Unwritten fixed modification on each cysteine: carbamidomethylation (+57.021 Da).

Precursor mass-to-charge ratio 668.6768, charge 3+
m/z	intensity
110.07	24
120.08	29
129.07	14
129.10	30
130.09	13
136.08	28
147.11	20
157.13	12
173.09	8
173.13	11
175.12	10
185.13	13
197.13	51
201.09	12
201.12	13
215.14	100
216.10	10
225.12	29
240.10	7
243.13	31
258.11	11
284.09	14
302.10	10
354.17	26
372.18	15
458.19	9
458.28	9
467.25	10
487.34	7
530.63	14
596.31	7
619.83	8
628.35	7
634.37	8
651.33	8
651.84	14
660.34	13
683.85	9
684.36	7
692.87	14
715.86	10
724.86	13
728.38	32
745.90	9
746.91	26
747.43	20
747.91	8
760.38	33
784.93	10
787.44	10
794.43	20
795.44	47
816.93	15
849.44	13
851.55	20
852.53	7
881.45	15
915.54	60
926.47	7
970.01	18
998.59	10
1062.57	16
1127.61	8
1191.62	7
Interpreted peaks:
- 147.11: y1 +K
- 487.34: y4 +ALR
- 634.37: y5 +M[Oxidation]
- 915.54: y8 +PAL
- 458.28: y8++
- 1062.57: y9 +M[Oxidation]
- 1191.62: y10 +E
- 596.31: y10++
- 660.34: y11++ +Q
- 724.86: y12++ +E
- 760.38: y13++ +A
- 816.93: y14++ +I
- 881.45: y15++ +E
- 243.13: b2 +EI
- 372.18: b3 +E
- 129.10: y1-H2O
- 130.09: y1-NH3
- 851.55: y8-CH4SO
- 998.59: y9-CH4SO
- 628.35: y11-CH4SO++
- 651.33: y11-H2O++
- 651.84: y11-NH3++
- 692.87: y12-CH4SO++
- 715.86: y12-H2O++
- 728.38: y13-CH4SO++
- 784.93: y14-CH4SO++
- 225.12: b2-H2O
- 354.17: b3-H2O
- 467.25: b4-H2O
- 215.14: a2
- 157.13: internal IA-CO
- 173.09: internal AE-CO
- 185.13: internal IA
- 201.09: internal AE
- 240.10: internal EQ-H2O
- 258.11: internal EQ
- 458.19: internal AEQE
Best match: EIEIAEQEM[Oxidation]PALM[Oxidation]ALRK, 99%
PTMs: oxidation on M9 and oxidation on M13
Chemical formula: C85H146N22O29S2
Monoisotopic mass: 2003.0067 Da
Share of listed intensity explained: 60%
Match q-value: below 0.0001
Measured neutral mass: 2003.009 Da
Order not fixed by the main ion series: E1-I2, P10-L12, A14-R16

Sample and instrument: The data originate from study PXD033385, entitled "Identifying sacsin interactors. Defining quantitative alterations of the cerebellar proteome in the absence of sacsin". The study's record names Homo sapiens and Mus musculus. Sample details: strain: C57BL/6; material: cerebellum; genotype: Sacs knockout; extract: whole tissue lysate (8 M urea); method: Orbitrap Exploris 480. Protease used: trypsin. Fragmentation was carried out by HCD.